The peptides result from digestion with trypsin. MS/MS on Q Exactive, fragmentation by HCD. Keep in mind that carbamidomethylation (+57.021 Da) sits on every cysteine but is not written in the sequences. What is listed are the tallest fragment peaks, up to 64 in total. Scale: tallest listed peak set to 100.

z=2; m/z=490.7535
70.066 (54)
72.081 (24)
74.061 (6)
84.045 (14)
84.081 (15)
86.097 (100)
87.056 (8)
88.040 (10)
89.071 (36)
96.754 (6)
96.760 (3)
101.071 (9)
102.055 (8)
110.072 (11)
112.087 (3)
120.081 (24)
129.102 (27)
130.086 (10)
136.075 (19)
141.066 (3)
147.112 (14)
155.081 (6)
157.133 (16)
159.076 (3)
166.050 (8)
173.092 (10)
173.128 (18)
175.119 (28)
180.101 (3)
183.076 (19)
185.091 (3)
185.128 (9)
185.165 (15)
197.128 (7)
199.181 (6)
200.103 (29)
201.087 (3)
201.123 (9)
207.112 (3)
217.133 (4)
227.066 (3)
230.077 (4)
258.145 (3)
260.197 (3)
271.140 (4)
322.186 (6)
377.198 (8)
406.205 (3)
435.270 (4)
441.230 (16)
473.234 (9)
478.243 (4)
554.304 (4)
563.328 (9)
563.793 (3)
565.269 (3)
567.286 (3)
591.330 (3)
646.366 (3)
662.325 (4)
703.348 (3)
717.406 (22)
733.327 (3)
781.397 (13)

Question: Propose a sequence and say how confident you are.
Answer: AQAM[+15.9949]QLFR
ID confidence: 99%

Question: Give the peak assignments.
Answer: y1 at 175.12, y2 at 322.19, y3 at 435.27, y4 at 563.33, y6 at 781.40, b2 at 200.10, b3 at 271.14, y5-CH4SO at 646.37, y6-CH4SO at 717.41, b2-NH3 at 183.08, immonium Q-NH3 at 84.05, immonium L/I at 86.10, immonium Q at 101.07, immonium R-NH3 at 112.09, immonium F at 120.08

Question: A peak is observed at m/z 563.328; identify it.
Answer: The ion at m/z 563.328 is y4, corresponding to the last 4 residues (QLFR), charge 1+.